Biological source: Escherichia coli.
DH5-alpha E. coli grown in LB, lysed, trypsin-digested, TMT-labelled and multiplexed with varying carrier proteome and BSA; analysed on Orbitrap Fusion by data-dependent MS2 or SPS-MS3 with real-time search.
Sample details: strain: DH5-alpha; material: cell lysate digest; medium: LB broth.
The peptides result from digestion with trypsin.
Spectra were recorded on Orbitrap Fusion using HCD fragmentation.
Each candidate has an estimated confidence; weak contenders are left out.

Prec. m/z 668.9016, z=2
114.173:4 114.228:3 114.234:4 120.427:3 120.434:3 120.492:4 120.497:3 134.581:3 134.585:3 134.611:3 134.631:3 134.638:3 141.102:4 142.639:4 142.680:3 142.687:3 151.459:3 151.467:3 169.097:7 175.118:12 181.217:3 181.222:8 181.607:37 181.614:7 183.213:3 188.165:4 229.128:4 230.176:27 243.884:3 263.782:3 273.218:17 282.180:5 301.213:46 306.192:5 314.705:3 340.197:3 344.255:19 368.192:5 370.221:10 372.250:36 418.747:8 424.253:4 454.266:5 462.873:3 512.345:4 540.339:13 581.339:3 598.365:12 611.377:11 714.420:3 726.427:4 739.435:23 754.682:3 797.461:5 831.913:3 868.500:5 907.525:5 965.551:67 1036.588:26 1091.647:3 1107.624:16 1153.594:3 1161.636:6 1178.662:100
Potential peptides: {"(+229.16)-AAPAAQPALAAR": "almost certain, 99%"}
Modifications: a TMT 6/10/11-plex tag on the N-terminus
Theoretical neutral mass: 1335.7826 Da
Precursor error: +4.5 ppm
Explained intensity: 48%
Cleavages seen: 9 of 11
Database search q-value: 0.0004
Protein: Dihydrolipoyllysine-residue succinyltransferase component of 2-oxoglutarate dehydrogenase complex (sucB, P0AFG7)
Location: 163-174
Species: Escherichia coli
Neutral mass: 1335.789 Da
Cleavage: one end was not made by the enzyme
Assigned peaks: 141.10: int(AP-CO); 169.10: int(AP); 175.12: y1; 229.13: y2-NH3; 282.18: int(PAL); 301.21: b1; 344.26: a2; 368.19: int(PAAQ); 372.25: b2; 512.35: a4; 540.34: b4; 581.34: y6-NH3; 598.37: y6; 611.38: b5; 726.43: y7; 739.44: b6; 797.46: y8; 868.50: y9; 907.53: b8; 965.55: y10; 1036.59: y11; 1091.65: b10